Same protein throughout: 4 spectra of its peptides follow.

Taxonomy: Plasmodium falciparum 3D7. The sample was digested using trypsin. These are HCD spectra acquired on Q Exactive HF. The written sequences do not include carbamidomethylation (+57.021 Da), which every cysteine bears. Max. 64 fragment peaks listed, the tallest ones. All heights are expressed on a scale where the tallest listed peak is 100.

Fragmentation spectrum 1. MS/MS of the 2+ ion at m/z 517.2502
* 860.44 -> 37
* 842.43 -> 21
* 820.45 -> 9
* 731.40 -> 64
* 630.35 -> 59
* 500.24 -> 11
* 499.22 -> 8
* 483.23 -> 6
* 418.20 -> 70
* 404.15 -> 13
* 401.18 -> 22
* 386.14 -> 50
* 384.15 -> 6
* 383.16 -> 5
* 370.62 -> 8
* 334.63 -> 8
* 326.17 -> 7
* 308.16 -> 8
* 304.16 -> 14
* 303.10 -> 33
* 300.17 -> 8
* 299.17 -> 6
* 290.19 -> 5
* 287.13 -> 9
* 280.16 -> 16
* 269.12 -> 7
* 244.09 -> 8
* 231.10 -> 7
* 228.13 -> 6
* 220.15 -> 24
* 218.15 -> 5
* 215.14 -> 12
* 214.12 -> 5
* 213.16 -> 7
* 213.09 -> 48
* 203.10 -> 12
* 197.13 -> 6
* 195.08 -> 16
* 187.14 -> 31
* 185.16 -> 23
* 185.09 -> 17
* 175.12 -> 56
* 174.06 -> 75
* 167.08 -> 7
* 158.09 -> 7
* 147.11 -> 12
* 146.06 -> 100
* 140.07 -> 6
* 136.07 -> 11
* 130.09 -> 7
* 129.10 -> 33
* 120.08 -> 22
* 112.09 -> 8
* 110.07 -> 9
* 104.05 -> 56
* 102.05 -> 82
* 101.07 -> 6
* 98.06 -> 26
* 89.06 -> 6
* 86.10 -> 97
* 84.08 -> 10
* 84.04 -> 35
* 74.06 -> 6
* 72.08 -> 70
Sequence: (ac)-METLVNER 90%
Annotated peaks:
| m/z | ion |
|---|---|
| 72.08 | immonium V |
| 74.06 | immonium T |
| 84.04 | immonium E-H2O |
| 86.10 | immonium L/I |
| 102.05 | immonium E |
| 104.05 | immonium M |
| 112.09 | immonium R-NH3 |
| 146.06 | a1 |
| 158.09 | y1-NH3 |
| 174.06 | b1 |
| 175.12 | y1 |
| 185.16 | internal LV-CO |
| 187.14 | internal TL-CO |
| 197.13 | internal TL-H2O |
| 203.10 | internal ET-CO |
| 213.09 | internal ET-H2O |
| 213.16 | internal LV |
| 214.12 | internal VN |
| 215.14 | internal TL |
| 231.10 | internal ET |
| 244.09 | internal NE |
| 287.13 | y2-NH3 |
| 303.10 | b2 |
| 304.16 | y2 |
| 386.14 | b3-H2O |
| 401.18 | y3-NH3 |
| 404.15 | b3 |
| 418.20 | y3 |
| 499.22 | b4-H2O |
| 500.24 | y4-NH3 |
| 630.35 | y5 |
| 731.40 | y6 |
| 842.43 | y7-H2O |
| 860.44 | y7 |

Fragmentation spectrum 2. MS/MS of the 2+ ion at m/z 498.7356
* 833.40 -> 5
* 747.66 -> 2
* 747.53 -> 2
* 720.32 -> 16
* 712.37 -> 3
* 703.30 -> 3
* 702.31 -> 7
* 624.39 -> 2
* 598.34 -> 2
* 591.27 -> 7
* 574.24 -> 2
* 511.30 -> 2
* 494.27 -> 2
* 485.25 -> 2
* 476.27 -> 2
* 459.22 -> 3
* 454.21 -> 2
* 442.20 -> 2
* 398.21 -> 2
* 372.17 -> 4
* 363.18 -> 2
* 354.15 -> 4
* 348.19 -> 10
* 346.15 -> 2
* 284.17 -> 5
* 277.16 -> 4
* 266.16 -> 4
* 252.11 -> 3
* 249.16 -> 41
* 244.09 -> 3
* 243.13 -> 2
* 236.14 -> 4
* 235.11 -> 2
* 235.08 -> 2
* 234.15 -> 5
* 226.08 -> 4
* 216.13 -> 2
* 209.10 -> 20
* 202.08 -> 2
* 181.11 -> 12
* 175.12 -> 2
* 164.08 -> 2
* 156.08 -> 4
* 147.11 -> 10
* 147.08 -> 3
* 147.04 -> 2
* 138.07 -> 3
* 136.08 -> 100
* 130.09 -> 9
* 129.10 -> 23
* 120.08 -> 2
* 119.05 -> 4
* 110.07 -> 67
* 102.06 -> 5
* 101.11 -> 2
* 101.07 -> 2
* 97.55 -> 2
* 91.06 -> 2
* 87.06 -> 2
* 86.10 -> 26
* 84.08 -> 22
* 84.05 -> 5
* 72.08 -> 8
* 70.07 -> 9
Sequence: YLENENSK 99%
Annotated peaks:
| m/z | ion |
|---|---|
| 84.05 | immonium E-H2O |
| 84.08 | immonium K-NH3 |
| 86.10 | immonium L/I |
| 87.06 | immonium N |
| 101.11 | immonium K |
| 102.06 | immonium E |
| 129.10 | y1-H2O |
| 130.09 | y1-NH3 |
| 136.08 | immonium Y |
| 147.11 | y1 |
| 202.08 | internal NS |
| 216.13 | y2-H2O |
| 226.08 | internal EN-H2O |
| 234.15 | y2 |
| 243.13 | internal LE |
| 244.09 | internal EN |
| 249.16 | a2 |
| 277.16 | b2 |
| 348.19 | y3 |
| 459.22 | y4-H2O |
| 574.24 | y5-NH3 |
| 591.27 | y5 |
| 702.31 | y6-H2O |
| 703.30 | y6-NH3 |
| 720.32 | y6 |
| 833.40 | y7 |

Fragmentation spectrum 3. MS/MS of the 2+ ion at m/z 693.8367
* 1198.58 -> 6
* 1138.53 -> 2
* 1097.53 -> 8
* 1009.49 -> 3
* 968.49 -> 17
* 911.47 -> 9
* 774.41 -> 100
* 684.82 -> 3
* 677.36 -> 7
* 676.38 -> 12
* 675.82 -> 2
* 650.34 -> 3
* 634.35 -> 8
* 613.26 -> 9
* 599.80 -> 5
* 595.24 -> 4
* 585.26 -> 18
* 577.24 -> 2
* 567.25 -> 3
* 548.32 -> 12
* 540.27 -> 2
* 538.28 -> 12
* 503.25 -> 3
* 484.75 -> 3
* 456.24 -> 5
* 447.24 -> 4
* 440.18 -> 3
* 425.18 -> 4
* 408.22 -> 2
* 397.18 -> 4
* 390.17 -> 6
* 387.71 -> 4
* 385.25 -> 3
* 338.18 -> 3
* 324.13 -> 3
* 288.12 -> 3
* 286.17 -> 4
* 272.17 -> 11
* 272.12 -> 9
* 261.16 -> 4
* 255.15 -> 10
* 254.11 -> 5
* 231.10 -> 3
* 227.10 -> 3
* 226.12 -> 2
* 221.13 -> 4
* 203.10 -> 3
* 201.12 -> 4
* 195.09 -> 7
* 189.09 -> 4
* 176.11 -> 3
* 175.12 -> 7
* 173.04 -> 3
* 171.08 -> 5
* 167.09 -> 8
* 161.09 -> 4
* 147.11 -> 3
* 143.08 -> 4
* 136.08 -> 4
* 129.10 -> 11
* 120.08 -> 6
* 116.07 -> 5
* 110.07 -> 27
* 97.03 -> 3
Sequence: STTEGHPEYLPR 99%
Annotated peaks:
| m/z | ion |
|---|---|
| 110.07 | immonium H |
| 136.08 | immonium Y |
| 161.09 | a2 |
| 167.09 | internal GH-CO |
| 171.08 | b2-H2O |
| 175.12 | y1 |
| 189.09 | b2 |
| 195.09 | internal GH |
| 203.10 | internal TT |
| 227.10 | internal PE |
| 231.10 | internal TE |
| 255.15 | y2-NH3 |
| 272.12 | b3-H2O |
| 272.17 | y2 |
| 288.12 | internal TEG |
| 324.13 | internal EGH |
| 385.25 | y3 |
| 387.71 | y6 2+ |
| 390.17 | internal PEY |
| 425.18 | internal TEGH |
| 447.24 | y7-H2O 2+ |
| 456.24 | y7 2+ |
| 484.75 | y8 2+ |
| 503.25 | internal PEYL |
| 540.27 | y9-H2O 2+ |
| 548.32 | y4 |
| 585.26 | a6 |
| 595.24 | b6-H2O |
| 599.80 | y10 2+ |
| 613.26 | b6 |
| 677.36 | y5 |
| 684.82 | parent-H2O 2+ |
| 774.41 | y6 |
| 911.47 | y7 |
| 968.49 | y8 |
| 1097.53 | y9 |
| 1198.58 | y10 |

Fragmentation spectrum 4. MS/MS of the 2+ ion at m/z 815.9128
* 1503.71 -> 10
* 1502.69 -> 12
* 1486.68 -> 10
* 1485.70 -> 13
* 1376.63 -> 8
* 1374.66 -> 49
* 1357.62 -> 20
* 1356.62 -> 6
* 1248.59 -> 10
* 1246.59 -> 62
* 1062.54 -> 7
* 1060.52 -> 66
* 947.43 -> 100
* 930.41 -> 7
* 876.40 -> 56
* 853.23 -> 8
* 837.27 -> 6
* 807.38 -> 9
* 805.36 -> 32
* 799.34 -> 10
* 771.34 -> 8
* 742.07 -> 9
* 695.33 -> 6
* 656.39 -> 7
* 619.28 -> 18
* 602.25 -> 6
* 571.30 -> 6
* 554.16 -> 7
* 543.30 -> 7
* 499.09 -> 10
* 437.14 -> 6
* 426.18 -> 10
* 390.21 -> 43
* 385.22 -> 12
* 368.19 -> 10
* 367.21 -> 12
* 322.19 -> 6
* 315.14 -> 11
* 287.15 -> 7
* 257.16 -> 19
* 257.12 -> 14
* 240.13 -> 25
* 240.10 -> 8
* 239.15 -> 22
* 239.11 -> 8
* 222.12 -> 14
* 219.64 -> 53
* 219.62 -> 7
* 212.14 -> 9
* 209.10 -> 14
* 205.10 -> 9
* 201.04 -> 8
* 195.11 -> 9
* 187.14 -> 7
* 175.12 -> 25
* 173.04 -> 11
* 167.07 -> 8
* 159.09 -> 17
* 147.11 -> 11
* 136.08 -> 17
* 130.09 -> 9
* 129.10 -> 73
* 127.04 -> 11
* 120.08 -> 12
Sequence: KQQWLAAWNDNTR 99%
Annotated peaks:
| m/z | ion |
|---|---|
| 159.09 | immonium W |
| 175.12 | y1 |
| 239.15 | b2-H2O |
| 240.13 | b2-NH3 |
| 257.12 | internal QQ |
| 257.16 | b2 |
| 287.15 | internal QW-CO |
| 315.14 | internal QW |
| 367.21 | b3-H2O |
| 368.19 | b3-NH3 |
| 385.22 | b3 |
| 390.21 | y3 |
| 543.30 | a4 |
| 571.30 | b4 |
| 619.28 | y5 |
| 805.36 | y6 |
| 876.40 | y7 |
| 930.41 | y8-NH3 |
| 947.43 | y8 |
| 1060.52 | y9 |
| 1246.59 | y10 |
| 1357.62 | y11-NH3 |
| 1374.66 | y11 |
| 1485.70 | y12-NH3 |

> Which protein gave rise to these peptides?
AP2 domain transcription factor AP2-I (PF3D7_1007700, Q8IJW6).